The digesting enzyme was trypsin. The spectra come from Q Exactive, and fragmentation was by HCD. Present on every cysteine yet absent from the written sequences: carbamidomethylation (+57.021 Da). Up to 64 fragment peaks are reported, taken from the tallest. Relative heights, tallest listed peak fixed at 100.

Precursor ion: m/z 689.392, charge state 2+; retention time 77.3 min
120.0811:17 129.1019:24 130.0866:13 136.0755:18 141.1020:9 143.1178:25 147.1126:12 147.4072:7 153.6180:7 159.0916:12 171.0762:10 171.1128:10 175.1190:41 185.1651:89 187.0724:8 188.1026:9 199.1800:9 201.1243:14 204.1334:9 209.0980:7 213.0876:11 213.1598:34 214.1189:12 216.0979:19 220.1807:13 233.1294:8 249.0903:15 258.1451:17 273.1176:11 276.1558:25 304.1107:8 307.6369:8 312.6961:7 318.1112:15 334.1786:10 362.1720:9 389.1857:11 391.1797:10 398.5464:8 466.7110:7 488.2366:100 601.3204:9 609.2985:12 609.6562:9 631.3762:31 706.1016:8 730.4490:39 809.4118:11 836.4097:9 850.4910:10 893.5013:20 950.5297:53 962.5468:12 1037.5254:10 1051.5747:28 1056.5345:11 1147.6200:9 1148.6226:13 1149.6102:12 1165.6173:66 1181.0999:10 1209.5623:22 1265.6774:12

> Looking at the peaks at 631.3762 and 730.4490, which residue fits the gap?
A residue mass of 99.0684, that of valine (V), matches the observed gap of 99.0728.

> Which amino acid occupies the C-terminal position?
Arginine (R).

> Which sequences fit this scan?
IVNTGYVTIIER
Confidence: very high

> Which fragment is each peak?
- 175.1190: y1+
- 631.3762: y5+
- 730.4490: y6+
- 893.5013: y7+
- 950.5297: y8+
- 1051.5747: y9+
- 1165.6173: y10+
- 213.1598: b2+
- 1147.6200: y10-H2O+
- 185.1651: a2+
- 273.1176: internal NTG
- 136.0755: imm Y
- 1148.6226: y10-H2O+ 13C

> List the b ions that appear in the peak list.
b2.

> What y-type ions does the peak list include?
y1, y5, y6, y7, y8, y9 and y10.

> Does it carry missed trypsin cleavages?
Count: 0.

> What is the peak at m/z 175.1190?
The signal at m/z 175.1190 corresponds to y1+, namely the last residue (R), charge 1+.